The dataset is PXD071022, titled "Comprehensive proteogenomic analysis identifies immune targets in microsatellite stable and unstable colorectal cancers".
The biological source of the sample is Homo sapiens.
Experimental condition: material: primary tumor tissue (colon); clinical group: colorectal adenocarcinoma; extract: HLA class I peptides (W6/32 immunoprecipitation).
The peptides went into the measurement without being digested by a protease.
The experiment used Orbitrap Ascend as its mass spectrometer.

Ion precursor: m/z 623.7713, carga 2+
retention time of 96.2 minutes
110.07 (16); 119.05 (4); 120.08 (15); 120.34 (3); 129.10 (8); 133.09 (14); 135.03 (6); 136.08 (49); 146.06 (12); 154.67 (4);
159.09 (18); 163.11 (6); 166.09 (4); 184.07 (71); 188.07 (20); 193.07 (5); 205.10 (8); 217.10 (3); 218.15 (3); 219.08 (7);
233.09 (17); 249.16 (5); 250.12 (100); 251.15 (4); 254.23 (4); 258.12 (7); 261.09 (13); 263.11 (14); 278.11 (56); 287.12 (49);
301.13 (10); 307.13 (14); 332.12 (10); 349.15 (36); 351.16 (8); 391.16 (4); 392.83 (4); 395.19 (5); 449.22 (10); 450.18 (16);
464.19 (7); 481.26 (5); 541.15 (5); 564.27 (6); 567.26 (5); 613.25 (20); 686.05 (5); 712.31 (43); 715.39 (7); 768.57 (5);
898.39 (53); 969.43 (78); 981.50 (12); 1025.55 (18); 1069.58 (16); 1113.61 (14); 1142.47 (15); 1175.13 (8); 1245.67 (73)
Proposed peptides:
- NYAWVYYHM - 0.99
PTMs: none; Molecular formula: C61H75N13O14S; Theoretical neutral mass: 1245.5277 Da; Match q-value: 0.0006; Observed mass: 1245.528 Da
Peak annotations: 110.07 imm. H; 136.08 imm. Y; 159.09 imm. W; 250.12 a2; 258.12 int(AW); 261.09 b2-NH3; 278.11 b2; 287.12 y2; 301.13 int(YH); 332.12 b3-NH3; 349.15 b3; 449.22 int(WVY); 450.18 y3; 464.19 int(YYH); 613.25 y4; 712.31 y5; 898.39 y6; 969.43 y7